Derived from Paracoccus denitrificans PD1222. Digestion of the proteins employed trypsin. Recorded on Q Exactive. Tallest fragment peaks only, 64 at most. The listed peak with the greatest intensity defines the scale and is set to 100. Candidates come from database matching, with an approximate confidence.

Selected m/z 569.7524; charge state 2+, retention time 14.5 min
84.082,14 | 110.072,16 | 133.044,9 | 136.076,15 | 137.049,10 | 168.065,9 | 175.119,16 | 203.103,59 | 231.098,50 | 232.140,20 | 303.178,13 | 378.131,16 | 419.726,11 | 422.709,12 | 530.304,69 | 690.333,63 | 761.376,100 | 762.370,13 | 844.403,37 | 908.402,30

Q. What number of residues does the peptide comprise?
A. Peptide length = 11 residues.

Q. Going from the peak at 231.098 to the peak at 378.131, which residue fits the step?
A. Gap 147.033: methionine (M) with oxidation, residue mass 147.035.

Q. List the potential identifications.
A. TEM(+15.99)AC(+57.02)GGLAGR
Posterior probability: 99%

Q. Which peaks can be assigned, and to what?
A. 761.376 y8, 530.304 y6, 690.333 y7, 203.103 a2, 231.098 b2, 844.403 y9-CH4SO, 908.402 y9, 232.140 y2, 378.131 b3, 175.119 y1, 303.178 y3, 133.044 C(cam) immonium

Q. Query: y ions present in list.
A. y1, y2, y3, y6, y7, y8 and y9.